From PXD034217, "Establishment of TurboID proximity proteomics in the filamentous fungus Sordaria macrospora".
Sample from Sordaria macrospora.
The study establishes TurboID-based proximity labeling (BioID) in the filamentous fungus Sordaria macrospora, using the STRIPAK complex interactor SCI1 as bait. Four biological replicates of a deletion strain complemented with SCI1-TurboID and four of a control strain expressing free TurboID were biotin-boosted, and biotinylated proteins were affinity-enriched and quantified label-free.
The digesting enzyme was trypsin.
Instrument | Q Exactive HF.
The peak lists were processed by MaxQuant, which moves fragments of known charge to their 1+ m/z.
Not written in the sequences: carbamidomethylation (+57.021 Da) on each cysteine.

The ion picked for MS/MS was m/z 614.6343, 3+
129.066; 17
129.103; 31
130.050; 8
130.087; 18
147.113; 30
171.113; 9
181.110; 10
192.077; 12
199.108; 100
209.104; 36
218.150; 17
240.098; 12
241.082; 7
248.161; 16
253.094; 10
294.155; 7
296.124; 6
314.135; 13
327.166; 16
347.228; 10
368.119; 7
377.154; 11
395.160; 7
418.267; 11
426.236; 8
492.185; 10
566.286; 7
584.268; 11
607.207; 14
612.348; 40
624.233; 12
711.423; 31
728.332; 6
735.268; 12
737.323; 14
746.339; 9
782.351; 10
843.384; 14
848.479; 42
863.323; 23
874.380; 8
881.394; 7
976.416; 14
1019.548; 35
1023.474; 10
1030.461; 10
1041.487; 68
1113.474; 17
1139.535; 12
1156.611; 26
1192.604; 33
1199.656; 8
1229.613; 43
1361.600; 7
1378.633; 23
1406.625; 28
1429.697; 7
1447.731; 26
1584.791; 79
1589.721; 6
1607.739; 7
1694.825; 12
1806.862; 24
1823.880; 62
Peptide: EQHDDQQLHVGHISAK (near certain, 99%)
Calculated mass: 1840.8816 Da | Precursor mass error: -0.3 ppm | Explained intensity: 40% | Taxon: Sordaria macrospora | Neutral mass: 1840.881 Da | Order not fixed by the main ion series: E1-Q2, D4-L8, G11-H12, I13-S14
Ion assignments: {"1584.79": "y14", "848.48": "y8", "612.35": "y6", "129.10": "y1-H2O", "711.42": "y7", "147.11": "y1", "1406.63": "b12-H2O", "1447.73": "y13", "863.32": "b7-H2O", "130.09": "y1-NH3", "218.15": "y2", "1113.47": "b9-H2O", "976.42": "b8-H2O", "607.21": "b5-H2O", "735.27": "b6-H2O", "1694.83": "y15-H2O", "240.10": "b2-H2O", "377.15": "b3-H2O", "418.27": "y4", "492.19": "b4-H2O", "1199.66": "y11-H2O", "368.12": "internal HDD", "294.16": "internal HVG", "241.08": "b2-NH3"}